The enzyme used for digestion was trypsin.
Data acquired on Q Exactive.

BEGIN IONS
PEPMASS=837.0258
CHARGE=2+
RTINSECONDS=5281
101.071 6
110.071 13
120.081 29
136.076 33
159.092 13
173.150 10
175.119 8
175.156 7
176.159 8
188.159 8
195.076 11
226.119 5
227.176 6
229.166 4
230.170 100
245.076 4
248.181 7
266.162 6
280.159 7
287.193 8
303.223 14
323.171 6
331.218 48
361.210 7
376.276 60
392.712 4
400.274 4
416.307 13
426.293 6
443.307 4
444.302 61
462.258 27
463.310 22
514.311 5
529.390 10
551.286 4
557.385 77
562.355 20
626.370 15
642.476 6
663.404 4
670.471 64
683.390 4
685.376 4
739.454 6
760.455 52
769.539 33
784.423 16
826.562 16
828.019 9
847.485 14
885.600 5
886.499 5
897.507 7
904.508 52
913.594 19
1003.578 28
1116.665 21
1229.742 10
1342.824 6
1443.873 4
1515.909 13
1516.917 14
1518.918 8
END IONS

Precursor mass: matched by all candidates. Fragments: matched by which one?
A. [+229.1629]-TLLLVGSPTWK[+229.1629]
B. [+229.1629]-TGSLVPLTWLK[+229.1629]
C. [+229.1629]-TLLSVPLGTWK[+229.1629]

Answer: A, [+229.1629]-TLLLVGSPTWK[+229.1629]. Matched ions (b and y): 17 for A, 3 for B and 9 for C.

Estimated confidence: 99%
Peak labels:
whole tag	230.17
b3	557.39
b4	670.47
b2	444.30
y1	376.28
y6	904.51
y4	760.46
b1	331.22
b5	769.54
y7	1003.58
y8	1116.67
y2	562.36
b7	913.59
b6	826.56
a1	303.22
y5	847.49
a2	416.31
imm W	159.09
y9	1229.74
a3	529.39
prec-H2O 2+	828.02
y10	1342.82
a4	642.48
int(LL)	227.18
b2-H2O	426.29
y6-H2O	886.50
a7	885.60
y3	663.40